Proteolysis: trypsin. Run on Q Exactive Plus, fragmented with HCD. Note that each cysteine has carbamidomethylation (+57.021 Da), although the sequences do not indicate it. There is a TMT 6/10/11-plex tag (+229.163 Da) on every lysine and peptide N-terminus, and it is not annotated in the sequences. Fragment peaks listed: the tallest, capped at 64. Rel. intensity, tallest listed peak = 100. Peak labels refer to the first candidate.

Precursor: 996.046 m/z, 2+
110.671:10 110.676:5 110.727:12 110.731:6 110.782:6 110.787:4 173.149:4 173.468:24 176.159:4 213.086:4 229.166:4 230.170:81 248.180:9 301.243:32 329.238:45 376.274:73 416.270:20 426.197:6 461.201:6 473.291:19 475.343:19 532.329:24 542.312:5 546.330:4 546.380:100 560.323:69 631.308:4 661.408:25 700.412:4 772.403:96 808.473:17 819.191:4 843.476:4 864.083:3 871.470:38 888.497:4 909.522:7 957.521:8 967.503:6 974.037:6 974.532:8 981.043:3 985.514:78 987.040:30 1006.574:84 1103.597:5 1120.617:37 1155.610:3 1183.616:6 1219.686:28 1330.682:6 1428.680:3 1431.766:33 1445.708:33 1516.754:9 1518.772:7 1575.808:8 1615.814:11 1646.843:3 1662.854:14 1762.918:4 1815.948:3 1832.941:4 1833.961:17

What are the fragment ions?
213.086: int. PD, 230.170: cleaved tag, 301.243: a1, 329.238: b1, 376.274: y1, 416.270: b2, 426.197: int. PDVN, 461.201: int. PTFD, 473.291: b3, 475.343: y2, 532.329: a4, 542.312: b4-H2O, 546.380: y3, 560.323: b4, 631.308: int. PTFDAV, 661.408: y4, 772.403: b6, 808.473: y5, 843.476: a7, 871.470: b7, 909.522: y6, 957.521: a8, 967.503: b8-H2O, 985.514: b8, 987.040: precursor-H2O 2+, 1006.574: y7, 1103.597: y8-NH3, 1120.617: y8, 1183.616: b10, 1219.686: y9, 1330.682: b11, 1428.680: b12-NH3, 1431.766: y11, 1445.708: b12, 1516.754: b13, 1575.808: y13, 1615.814: b14, 1662.854: y14

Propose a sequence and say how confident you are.
  VSGSPDVNPTFDAVK | 99%

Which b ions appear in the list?
b1, b2, b3, b4, b6, b7, b8, b10, b11, b12, b13 and b14.

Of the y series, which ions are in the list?
y1, y2, y3, y4, y5, y6, y7, y8, y9, y11, y13 and y14.

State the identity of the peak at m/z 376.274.
Assignment for m/z 376.274: y1, i.e. the last residue (K), charge 1+.